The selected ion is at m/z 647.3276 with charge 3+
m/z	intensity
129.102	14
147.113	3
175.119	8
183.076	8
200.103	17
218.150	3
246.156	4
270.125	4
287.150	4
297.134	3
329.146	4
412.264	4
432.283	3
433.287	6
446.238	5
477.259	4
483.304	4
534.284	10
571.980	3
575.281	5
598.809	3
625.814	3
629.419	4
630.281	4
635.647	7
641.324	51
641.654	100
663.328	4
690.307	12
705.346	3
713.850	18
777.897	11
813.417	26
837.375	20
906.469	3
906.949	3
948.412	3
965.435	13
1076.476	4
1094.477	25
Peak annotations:
175.119  y1 +R
534.284  y8²⁺
598.809  y9²⁺ +E
663.328  y10²⁺ +E
713.850  y11²⁺ +T
777.897  y12²⁺ +K
813.417  y13²⁺ +A
297.134  b2-H2O
287.150  a2
641.324  precursor-H2O³⁺
641.654  precursor-NH3³⁺
Ranked matches: {"QWAKTEEEREEVHIR": "near certain"}
Modified residues: none; Chemical formula: C83H130N26O28; Monoisotopic mass: 1938.9548 Da; Explained intensity: 55%; Bond coverage: 7 of 14; Species: Cellulophaga lytica; Measured neutral mass: 1938.961 Da; Order not shown by the fragments: Q1-W2, E8-I14
Likely co-fragmented peptide: AQEQFDEAEAR (2+), giving b2 200.103, y2 246.156, b3 329.146, y4 446.238, y5 575.281, y6 690.307, y7 837.375, y8 965.435, y9 1094.477

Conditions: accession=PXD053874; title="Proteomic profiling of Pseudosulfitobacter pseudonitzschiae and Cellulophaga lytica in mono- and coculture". Species listed for the study: Cellulophaga lytica and Pseudosulfitobacter pseudonitzschiae. The proteins underwent trypsin digestion. The spectra come from Orbitrap Exploris 480, and fragmentation was by HCD.